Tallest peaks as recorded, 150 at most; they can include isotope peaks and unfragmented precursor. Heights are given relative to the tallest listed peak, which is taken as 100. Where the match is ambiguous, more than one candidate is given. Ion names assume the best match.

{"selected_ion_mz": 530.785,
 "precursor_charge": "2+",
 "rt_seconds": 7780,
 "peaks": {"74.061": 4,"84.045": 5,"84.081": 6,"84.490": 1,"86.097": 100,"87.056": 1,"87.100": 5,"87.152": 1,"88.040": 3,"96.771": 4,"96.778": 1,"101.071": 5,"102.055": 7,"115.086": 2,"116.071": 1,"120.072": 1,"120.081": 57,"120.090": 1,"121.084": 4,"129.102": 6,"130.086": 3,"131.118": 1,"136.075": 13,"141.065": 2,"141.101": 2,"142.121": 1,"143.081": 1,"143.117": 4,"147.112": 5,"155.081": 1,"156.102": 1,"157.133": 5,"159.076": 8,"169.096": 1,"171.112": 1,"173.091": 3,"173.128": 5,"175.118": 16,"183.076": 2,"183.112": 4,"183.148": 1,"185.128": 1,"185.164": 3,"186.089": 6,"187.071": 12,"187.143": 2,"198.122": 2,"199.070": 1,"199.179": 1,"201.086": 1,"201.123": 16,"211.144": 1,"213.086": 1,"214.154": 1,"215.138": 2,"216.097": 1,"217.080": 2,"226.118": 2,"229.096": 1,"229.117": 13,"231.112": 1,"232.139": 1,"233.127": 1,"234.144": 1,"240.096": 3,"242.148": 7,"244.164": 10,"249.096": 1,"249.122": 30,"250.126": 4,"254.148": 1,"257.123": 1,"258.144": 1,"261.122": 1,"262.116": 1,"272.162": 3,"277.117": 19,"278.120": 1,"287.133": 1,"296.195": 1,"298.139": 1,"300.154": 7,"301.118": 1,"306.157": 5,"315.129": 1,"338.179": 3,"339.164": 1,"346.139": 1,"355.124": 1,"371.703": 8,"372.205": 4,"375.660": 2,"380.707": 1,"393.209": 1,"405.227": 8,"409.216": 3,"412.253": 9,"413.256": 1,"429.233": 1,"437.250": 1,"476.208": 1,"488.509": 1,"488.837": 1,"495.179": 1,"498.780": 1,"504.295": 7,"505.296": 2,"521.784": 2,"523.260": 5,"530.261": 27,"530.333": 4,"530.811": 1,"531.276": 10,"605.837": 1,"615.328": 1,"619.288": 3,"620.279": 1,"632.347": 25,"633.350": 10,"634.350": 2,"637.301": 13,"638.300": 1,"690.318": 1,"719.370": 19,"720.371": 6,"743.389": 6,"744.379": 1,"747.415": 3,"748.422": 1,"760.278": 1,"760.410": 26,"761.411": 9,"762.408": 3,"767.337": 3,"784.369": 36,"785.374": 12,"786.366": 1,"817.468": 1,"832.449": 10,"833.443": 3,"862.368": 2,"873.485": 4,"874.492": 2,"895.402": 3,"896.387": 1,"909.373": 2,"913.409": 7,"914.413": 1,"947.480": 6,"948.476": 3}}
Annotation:
84.081  immonium K-NH3
86.097  immonium L/I
87.100  immonium L/I M+1
88.040  immonium D
129.102  y(1)-H2O
130.086  y(1)-NH3
136.075  immonium Y
147.112  y(1)
201.123  a(2)
229.117  b(2)
244.164  y(2)
258.144  int. LSG
412.253  y(4)
413.256  y(4) M+1
429.233  b(4)
521.784  p-H2O++
719.370  y(7)
720.371  y(7) M+1
832.449  y(8)
947.480  y(9)
948.476  y(9) M+1
Putative IDs:
* LDLSGYPAPK (0.99)
Calculated monoisotopic mass: 1059.5601 Da
Bond coverage: 7 of 9
Neutral mass: 1059.555 Da
Order taken from the database: G5-Y6, P7-A8

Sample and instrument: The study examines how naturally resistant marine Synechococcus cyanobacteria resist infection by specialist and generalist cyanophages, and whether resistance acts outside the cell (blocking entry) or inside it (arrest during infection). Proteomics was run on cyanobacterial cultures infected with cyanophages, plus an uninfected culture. Sample conditions: organism: Synechococcus; treatment: cyanophage infection. enzyme=trypsin. Which instrument and fragmentation? Q Exactive and HCD.